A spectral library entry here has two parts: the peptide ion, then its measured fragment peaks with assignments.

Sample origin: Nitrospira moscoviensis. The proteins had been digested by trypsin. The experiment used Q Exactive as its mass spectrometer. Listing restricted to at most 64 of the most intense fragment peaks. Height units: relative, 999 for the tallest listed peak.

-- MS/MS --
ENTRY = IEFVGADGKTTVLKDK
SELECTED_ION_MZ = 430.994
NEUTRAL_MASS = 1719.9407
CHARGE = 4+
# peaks
120.081 | 785 [imm. F]
123.081 | 66
123.117 | 140
129.066 | 103
129.103 | 794 [y1-H2O]
130.087 | 199 [y1-NH3]
136.076 | 90
141.066 | 53
143.118 | 46
147.113 | 319 [y1]
157.097 | 57
158.092 | 47
159.065 | 52
161.092 | 54
169.086 | 131
173.129 | 38
175.120 | 109
186.089 | 38
186.124 | 129
189.087 | 46
197.130 | 376
208.954 | 63
210.951 | 38
215.140 | 559 [a2]
216.123 | 999
219.149 | 294
225.124 | 95 [b2-H2O]
226.119 | 57
231.113 | 144
237.124 | 47
242.187 | 77
243.135 | 188 [b2]
244.094 | 37 [internal-GAD]
244.129 | 71 [y2-H2O]
247.145 | 44
249.124 | 162
258.145 | 48
260.197 | 72
262.140 | 233 [y2]
283.142 | 69
301.152 | 38 [internal-DGK]
317.219 | 309
326.171 | 94
344.979 | 43
358.178 | 40
359.195 | 40
360.031 | 62
361.027 | 77
367.198 | 74
372.226 | 64 [y3-H2O]
377.184 | 122
390.240 | 79 [y3]
395.194 | 101
446.274 | 83
459.311 | 38
495.304 | 40 [y9++]
503.323 | 81 [y4]
517.337 | 344
597.287 | 42
602.391 | 40 [y5]
616.845 | 87 [y12++]
618.384 | 390
703.436 | 48 [y6]
804.483 | 131 [y7]
Estimated confidence: 99%